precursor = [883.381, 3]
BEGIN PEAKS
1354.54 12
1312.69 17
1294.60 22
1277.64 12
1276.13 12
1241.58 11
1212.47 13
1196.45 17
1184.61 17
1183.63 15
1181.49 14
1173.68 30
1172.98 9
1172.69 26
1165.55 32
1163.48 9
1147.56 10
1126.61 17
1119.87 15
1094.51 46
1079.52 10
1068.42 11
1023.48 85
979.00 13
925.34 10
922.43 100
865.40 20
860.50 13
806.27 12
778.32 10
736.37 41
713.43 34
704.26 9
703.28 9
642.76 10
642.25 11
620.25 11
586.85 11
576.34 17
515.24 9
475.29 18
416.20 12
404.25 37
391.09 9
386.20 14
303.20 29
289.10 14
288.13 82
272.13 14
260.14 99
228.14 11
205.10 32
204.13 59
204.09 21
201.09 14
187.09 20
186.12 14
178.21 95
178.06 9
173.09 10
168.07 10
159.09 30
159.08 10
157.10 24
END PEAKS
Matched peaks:
* 204.13 = y2
* 303.20 = y3
* 404.25 = y4
* 475.29 = y5
* 576.34 = y6
* 736.37 = y7
* 865.40 = y8
* 922.43 = y9
* 1023.48 = y10
* 1094.51 = y11
* 1165.55 = y12
* 1294.60 = y13
* 288.13 = b2
* 416.20 = b3
* 806.27 = b6
* 1212.47 = b9
* 642.25 = b10^2
* 1354.54 = b11
* 186.12 = y2-H2O
* 260.14 = a2
* 157.10 = int. VG
* 159.08 = int. TG
* 173.09 = int. AT
* 201.09 = int. AE
* 272.13 = int. AAE
* 386.20 = int. KDAA
* 391.09 = int. DC(cam)D
* 159.09 = Imm-W
Match: TWQDC(cam)DYKDAAEAATGEC(cam)TATVGK
Posterior probability: 99%
Calculated mass: 2647.1166 Da
Explained intensity: 59%
Bonds covered: 17 of 23
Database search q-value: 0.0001
Organism: Macaca mulatta
Observed mass: 2647.121 Da

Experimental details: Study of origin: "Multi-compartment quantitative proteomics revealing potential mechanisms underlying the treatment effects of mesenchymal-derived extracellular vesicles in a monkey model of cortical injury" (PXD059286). The sample derives from Macaca mulatta. Recorded for this sample: material: depleted plasma; health: cortical injury of primary motor cortex; time: 14 days after injury (before second infusion). Enzyme: trypsin. Instrument: Orbitrap Fusion Lumos, HCD.